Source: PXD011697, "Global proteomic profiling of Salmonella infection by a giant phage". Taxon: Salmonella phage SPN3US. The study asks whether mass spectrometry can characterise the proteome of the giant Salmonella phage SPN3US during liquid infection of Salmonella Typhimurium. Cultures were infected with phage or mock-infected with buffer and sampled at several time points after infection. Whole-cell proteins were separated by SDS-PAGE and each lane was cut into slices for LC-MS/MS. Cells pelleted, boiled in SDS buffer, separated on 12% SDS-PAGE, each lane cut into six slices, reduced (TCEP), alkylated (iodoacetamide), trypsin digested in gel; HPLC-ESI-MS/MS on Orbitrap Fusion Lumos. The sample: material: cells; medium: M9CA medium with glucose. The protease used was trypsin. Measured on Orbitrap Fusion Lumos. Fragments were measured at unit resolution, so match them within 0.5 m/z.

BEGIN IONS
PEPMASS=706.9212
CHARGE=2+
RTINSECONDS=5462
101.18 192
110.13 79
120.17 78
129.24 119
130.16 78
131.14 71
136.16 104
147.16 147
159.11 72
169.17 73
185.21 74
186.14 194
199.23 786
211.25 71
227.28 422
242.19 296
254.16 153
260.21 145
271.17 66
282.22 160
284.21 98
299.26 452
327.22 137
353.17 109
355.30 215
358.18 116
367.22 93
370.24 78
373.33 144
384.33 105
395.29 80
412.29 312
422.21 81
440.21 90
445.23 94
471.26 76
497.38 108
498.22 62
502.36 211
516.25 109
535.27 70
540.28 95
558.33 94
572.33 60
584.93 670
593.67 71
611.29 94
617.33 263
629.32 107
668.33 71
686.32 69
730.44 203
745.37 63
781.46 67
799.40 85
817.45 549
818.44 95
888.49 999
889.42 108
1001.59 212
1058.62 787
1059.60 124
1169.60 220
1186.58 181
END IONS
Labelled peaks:
* 147.16 = y1 +K
* 260.21 = y2 +L
* 373.33 = y3 +L
* 502.36 = y4 +E
* 617.33 = y5 +D
* 730.44 = y6 +I
* 817.45 = y7 +S
* 888.49 = y8 +A
* 445.23 = y8^2+
* 1001.59 = y9 +I
* 1058.62 = y10 +G
* 1186.58 = y11 +Q
* 227.28 = b2 +IL
* 412.29 = b4 +QG
* 242.19 = y2-18
* 1169.60 = y11-17
* 584.93 = y11-18^2+
* 395.29 = b4-17
* 199.23 = a2
* 327.22 = a3
* 384.33 = a4
* 497.38 = a5
* 355.30 = b3 or y3-18
* 818.44 = y7 M+1
* 889.42 = y8 M+1
* 1059.60 = y10 M+1
Likeliest peptide: ILQGIASIDELLK
Conf.: 99%
Chemical formula: C64H113N15O20
Calculated monoisotopic mass: 1411.8286 Da
Bonds covered: 11 of 12
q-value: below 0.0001
Organism: Salmonella phage
Measured neutral mass: 1411.828 Da